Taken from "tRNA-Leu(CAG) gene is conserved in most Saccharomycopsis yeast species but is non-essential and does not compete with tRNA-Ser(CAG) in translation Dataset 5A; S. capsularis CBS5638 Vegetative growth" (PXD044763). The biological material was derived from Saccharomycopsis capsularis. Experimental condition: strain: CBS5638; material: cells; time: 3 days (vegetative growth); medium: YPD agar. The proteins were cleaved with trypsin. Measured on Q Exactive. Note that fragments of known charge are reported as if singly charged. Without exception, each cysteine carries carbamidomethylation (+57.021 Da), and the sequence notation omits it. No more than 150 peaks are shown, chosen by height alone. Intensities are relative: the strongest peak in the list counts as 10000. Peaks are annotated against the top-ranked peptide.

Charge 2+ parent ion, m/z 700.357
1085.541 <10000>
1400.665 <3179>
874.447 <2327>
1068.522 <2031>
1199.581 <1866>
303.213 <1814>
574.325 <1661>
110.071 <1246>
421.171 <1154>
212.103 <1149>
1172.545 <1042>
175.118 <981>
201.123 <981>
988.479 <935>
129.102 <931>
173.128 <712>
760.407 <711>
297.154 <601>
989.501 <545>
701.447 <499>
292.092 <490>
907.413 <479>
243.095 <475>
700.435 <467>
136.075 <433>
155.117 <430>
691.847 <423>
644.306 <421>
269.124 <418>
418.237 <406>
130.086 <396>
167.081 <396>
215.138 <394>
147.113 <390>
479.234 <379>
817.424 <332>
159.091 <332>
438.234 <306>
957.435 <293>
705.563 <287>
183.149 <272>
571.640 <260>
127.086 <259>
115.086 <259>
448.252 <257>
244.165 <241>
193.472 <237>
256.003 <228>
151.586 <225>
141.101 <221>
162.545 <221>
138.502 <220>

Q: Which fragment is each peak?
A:
* 147.113 = y1 +K
* 303.213 = y2 +R
* 418.237 = y3 +D
* 574.325 = y5 +GV
* 760.407 = y6 +W
* 817.424 = y7 +G
* 874.447 = y8 +G
* 988.479 = y9 +N
* 1085.541 = y10 +P
* 1199.581 = y11 +N
* 201.123 = b2 +LS
* 129.102 = y1-H2O
* 130.086 = y1-NH3
* 1068.522 = y10-NH3
* 297.154 = b3-H2O
* 173.128 = a2
* 691.847 = precursor-NH3^2+
* 212.103 = int NP
* 269.124 = int PNG
* 159.091 = W immonium

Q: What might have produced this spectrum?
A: LSNPNGGWGVDRK
Confidence in the match: near certain
Alternatives: none

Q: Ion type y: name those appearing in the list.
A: y1, y2, y3, y5, y6, y7, y8, y9, y10 and y11.